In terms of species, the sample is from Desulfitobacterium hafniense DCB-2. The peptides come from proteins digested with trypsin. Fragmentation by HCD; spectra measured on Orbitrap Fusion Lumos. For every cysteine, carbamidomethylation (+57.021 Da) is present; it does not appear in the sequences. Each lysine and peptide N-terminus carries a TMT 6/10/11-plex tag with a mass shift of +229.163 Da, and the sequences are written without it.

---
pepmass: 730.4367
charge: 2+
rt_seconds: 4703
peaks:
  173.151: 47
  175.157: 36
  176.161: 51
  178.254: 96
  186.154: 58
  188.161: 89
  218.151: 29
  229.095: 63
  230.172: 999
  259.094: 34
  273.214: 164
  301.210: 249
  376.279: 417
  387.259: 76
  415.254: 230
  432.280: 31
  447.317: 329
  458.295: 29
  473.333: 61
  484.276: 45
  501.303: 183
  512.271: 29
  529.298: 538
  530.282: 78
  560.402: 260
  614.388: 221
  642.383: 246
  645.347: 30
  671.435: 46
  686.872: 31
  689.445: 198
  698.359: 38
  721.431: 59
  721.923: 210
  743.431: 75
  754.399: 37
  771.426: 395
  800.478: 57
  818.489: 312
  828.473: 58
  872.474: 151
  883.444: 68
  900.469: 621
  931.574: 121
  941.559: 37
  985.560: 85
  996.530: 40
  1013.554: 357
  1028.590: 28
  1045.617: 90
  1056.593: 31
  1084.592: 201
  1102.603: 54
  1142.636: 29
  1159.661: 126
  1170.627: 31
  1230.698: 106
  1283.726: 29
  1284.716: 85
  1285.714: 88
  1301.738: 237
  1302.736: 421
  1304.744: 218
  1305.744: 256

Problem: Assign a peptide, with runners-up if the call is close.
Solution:
* ANNIEELAK (0.99)

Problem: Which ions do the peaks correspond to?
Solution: 229.095 (NN internal); 230.172 (tag ion); 259.094 (EE internal); 273.214 (a1); 301.210 (b1); 376.279 (y1); 387.259 (a2); 415.254 (b2); 447.317 (y2); 501.303 (a3); 512.271 (b3-NH3); 529.298 (b3); 560.402 (y3); 614.388 (a4); 642.383 (b4); 671.435 (y4-H2O); 689.445 (y4); 721.431 (precursor-H2O^2); 721.923 (precursor-NH3^2); 743.431 (a5); 754.399 (b5-NH3); 771.426 (b5); 800.478 (y5-H2O); 818.489 (y5); 872.474 (a6); 883.444 (b6-NH3); 900.469 (b6); 931.574 (y6); 985.560 (a7); 996.530 (b7-NH3); 1013.554 (b7); 1028.590 (y7-NH3); 1045.617 (y7); 1056.593 (a8); 1084.592 (b8); 1142.636 (y8-NH3); 1159.661 (y8)

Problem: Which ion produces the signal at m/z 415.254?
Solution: The ion b2 accounts for m/z 415.254: the first 2 residues (AN), charge 1+.

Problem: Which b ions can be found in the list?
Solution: b1, b2, b3, b4, b5, b6, b7 and b8.

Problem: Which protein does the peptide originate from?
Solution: Succinate dehydrogenase (Dhaf_0773, B8FWV1), residues 413 to 421.

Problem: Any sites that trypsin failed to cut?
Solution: Missed sites: 0.